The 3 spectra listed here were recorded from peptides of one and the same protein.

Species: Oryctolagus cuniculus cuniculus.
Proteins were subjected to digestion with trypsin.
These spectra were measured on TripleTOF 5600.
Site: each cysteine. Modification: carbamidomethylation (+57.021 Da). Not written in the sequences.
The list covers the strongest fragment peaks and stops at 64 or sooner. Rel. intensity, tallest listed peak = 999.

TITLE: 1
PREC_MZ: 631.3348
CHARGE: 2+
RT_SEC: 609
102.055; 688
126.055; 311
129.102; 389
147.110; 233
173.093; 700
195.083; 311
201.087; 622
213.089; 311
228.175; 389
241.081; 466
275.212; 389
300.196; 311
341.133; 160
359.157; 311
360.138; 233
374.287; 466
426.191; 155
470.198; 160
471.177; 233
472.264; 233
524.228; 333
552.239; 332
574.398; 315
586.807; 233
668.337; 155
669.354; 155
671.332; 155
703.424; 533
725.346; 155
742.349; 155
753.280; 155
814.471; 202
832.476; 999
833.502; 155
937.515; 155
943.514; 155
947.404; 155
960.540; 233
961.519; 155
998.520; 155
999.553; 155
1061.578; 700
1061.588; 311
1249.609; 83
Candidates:
  AETQEETVVKK 99%
Marked peaks: 102.055 E immonium | 129.102 y1-H2O | 147.110 y1 | 173.093 a2 | 201.087 b2 | 275.212 y2 | 359.157 int ETQ | 360.138 int EET | 472.264 y8-NH3²⁺ | 574.398 y5 | 586.807 y10-H2O²⁺ | 703.424 y6 | 814.471 y7-H2O | 832.476 y7 | 943.514 y8-NH3 | 960.540 y8 | 1061.588 y9

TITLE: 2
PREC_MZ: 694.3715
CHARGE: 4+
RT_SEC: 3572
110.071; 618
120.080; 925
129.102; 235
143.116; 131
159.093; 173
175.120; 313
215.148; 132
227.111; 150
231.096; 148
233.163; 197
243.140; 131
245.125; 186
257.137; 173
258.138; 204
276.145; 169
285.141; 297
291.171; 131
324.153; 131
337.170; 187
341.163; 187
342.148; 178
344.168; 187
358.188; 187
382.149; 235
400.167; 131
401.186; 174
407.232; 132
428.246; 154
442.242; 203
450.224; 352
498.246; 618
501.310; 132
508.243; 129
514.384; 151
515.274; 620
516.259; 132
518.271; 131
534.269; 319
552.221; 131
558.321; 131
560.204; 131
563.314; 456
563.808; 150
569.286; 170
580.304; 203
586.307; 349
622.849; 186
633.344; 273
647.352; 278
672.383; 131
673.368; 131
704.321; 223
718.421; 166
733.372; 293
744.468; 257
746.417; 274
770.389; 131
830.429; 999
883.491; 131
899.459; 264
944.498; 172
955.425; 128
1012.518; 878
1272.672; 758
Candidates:
  IPEHGLVHELFIAFQVNPFAPGWR 99%
Marked peaks: 110.071 H immonium | 120.080 F immonium | 159.093 W immonium | 175.120 y1 | 258.138 y4²⁺ | 285.141 y5-NH3²⁺ | 341.163 int PGW | 344.168 y2-NH3 | 401.186 y3-NH3 | 442.242 b8²⁺ | 498.246 y4-NH3 | 515.274 y4 | 516.259 b5-H2O | 534.269 b5 | 563.314 b10²⁺ | 569.286 y5-NH3 | 586.307 y5 | 647.352 b6 | 718.421 a7 | 733.372 y6 | 746.417 b7 | 830.429 y7 | 883.491 b8 | 1012.518 b9 | 1272.672 b11

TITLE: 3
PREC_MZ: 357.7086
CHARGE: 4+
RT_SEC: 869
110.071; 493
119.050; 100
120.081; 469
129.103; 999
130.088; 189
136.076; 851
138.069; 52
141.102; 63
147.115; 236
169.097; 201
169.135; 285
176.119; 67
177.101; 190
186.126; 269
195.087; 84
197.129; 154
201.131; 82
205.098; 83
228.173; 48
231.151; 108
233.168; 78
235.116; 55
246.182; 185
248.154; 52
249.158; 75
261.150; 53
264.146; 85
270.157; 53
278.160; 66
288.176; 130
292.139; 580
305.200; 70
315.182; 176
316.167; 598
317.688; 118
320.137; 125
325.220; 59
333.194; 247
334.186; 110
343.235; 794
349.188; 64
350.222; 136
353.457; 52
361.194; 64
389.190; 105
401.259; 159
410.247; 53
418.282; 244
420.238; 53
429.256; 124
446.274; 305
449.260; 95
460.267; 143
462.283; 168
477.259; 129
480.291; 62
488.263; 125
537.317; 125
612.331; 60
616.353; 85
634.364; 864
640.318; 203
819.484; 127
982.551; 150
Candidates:
  KGFIYGKPGHPVK 99%
Marked peaks: 110.071 H immonium | 120.081 F immonium | 129.103 y1-H2O | 130.088 y1-NH3 | 136.076 Y immonium | 147.115 y1 | 169.097 b2-NH3 | 169.135 int PV-CO | 177.101 int GF-CO | 186.126 b2 | 195.087 int GH | 197.129 int PV | 205.098 int GF | 228.173 y2-H2O | 246.182 y2 | 292.139 int PGH | 305.200 a3 | 315.182 b3-H2O | 316.167 b3-NH3 | 317.688 y6²⁺ | 333.194 b3 | 334.186 int HPV | 343.235 y3 | 349.188 int YGK | 353.457 precursor-NH3⁴⁺ | 410.247 y8²⁺ | 418.282 a4 | 420.238 int KPGH | 429.256 b4-NH3 | 446.274 b4 | 462.283 y4-H2O | 480.291 y4 | 488.263 int PGHPV | 537.317 y5 | 634.364 y6 | 819.484 y8 | 982.551 y9

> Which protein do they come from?
Zona pellucida binding protein 2 (ZPBP2, A0A5F9D219).

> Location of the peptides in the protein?
KGFIYGKPGHPVK (29-41), AETQEETVVKK (118-128), IPEHGLVHELFIAFQVNPFAPGWR (194-217).

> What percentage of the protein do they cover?
In residues: 48 of 337, or 14%.